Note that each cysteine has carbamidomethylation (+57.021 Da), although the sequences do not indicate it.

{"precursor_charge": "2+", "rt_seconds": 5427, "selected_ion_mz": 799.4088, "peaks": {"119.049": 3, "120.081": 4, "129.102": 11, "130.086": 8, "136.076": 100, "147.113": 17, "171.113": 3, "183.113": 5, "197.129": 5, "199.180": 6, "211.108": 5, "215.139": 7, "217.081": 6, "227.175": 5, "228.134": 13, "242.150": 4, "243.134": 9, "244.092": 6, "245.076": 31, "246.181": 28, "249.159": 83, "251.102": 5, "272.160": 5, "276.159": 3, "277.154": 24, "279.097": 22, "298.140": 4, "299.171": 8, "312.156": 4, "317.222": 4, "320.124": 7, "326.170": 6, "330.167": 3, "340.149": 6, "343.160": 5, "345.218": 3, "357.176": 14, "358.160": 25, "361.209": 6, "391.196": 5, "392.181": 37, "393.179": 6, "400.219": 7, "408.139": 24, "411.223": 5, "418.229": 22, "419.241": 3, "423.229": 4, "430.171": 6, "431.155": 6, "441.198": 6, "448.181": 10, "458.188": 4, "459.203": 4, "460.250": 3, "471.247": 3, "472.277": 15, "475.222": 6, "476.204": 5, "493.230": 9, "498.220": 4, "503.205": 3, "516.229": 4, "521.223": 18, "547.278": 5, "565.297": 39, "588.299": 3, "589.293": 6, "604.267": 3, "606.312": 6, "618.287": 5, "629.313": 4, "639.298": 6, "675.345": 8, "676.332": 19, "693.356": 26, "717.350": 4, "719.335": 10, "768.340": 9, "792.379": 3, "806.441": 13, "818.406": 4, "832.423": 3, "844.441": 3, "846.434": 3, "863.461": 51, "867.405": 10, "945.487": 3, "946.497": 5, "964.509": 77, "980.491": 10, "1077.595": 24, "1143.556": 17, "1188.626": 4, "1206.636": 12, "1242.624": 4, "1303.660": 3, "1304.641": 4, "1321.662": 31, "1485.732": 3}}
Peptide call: LYDELTGIQFGDVK (0.99)
PTMs: none
Elemental formula: C73H112N16O24
Calculated mass: 1596.8035 Da
Mass error: -0.3 ppm
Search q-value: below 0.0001
Source protein: Branched-chain-amino-acid aminotransferase (IGS65_002285, A0AAX1K3V3)
Protein's organism: Streptococcus mutans
Precursor neutral mass: 1596.803 Da
Explained peaks:
m/z 120.081: Imm-F
m/z 129.102: y1-H2O
m/z 130.086: y1-NH3
m/z 136.076: Imm-Y
m/z 147.113: y1
m/z 171.113: int(GI)
m/z 197.129: int(LT-H2O)
m/z 215.139: int(LT)
m/z 217.081: int(DE-CO)
m/z 242.150: int(IQ)
m/z 243.134: int(EL)
m/z 245.076: int(DE)
m/z 246.181: y2
m/z 249.159: a2
m/z 251.102: int(YD-CO)
m/z 272.160: int(LTG)
m/z 277.154: b2
m/z 279.097: int(YD)
m/z 299.171: int(GIQ)
m/z 320.124: int(FGD)
m/z 340.149: int(DEL-H2O)
m/z 358.160: int(DEL)
m/z 361.209: y3
m/z 392.181: b3
m/z 400.219: y4-H2O
m/z 408.139: int(YDE)
m/z 418.229: y4
m/z 423.229: y8-H2O++
m/z 448.181: int(QFGD)
m/z 493.230: a4
m/z 521.223: b4
m/z 565.297: y5
m/z 675.345: y6-H2O
m/z 676.332: y6-NH3
m/z 693.356: y6
m/z 717.350: b6-H2O
m/z 792.379: b7
m/z 806.441: y7
m/z 846.434: y8-NH3
m/z 863.461: y8
m/z 946.497: y9-H2O
m/z 964.509: y9
m/z 1077.595: y10
m/z 1188.626: y11-H2O
m/z 1206.636: y11
m/z 1303.660: y12-H2O
m/z 1304.641: y12-NH3
m/z 1321.662: y12
Probable co-eluting peptide: LNEVYLVESEFEK (2+), giving b2 228.134, b3 357.176, y5 639.298, y6 768.340, y7 867.405, y8 980.491, y9 1143.556, y10 1242.624

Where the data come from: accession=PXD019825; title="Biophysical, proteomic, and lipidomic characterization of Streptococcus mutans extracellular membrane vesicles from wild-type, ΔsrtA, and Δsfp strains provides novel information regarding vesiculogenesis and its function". The sample material stems from Streptococcus mutans serotype C. Recorded for this sample: material: cytoplasmic membrane; medium: Terleckyj defined medium; genotype: wild type. The digest was prepared with trypsin. The measurements were made on Q Exactive HF.